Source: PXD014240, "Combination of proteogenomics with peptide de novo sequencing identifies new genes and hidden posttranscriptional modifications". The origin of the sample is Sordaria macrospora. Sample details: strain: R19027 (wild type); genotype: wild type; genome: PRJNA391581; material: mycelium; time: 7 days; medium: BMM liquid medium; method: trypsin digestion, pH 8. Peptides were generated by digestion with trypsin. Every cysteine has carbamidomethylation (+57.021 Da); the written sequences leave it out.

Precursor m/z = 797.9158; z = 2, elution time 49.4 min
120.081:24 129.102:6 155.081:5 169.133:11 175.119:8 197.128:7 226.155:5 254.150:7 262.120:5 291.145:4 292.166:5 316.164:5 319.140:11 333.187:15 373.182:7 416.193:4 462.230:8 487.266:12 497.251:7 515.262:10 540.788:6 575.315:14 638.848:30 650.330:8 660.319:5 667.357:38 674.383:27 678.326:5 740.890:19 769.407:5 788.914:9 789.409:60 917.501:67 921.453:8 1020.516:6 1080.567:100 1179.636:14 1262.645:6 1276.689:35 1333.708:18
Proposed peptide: GGFGPVYKDVLESAR
Confidence in the match: 99%
Lower-ranked matches: -
Mass error: +1.2 ppm; Backbone bonds with an ion: 13 of 14; Source protein: Threonine synthase (SMACR_08873, A0A8S8ZFR0); Protein positions: 413-427; Organism: Sordaria macrospora; Observed mass: 1593.817 Da; Residues whose order the peaks leave open: S13-A14
Peak assignments:
120.081 24 Imm-F
129.102 6 ?
155.081 5 GP internal
169.133 11 PV-CO internal
175.119 8 y1
197.128 7 PV internal
226.155 5 ?
254.150 7 GPV internal
262.120 5 b3
291.145 4 a4
292.166 5 YK internal
316.164 5 y3-NH3
319.140 11 b4
333.187 15 y3
373.182 7 ?
416.193 4 b5
462.230 8 y4
487.266 12 a6
497.251 7 b6-H2O
515.262 10 b6
540.788 6 y9^2+
575.315 14 y5
638.848 30 y11^2+
650.330 8 a7
660.319 5 b7-H2O
667.357 38 y12^2+
674.383 27 y6
678.326 5 b7
740.890 19 y13^2+
769.407 5 y14^2+
788.914 9 precursor-H2O^2+
789.409 60 y7
917.501 67 y8
921.453 8 b9
1020.516 6 b10
1080.567 100 y9
1179.636 14 y10
1262.645 6 b12
1276.689 35 y11
1333.708 18 y12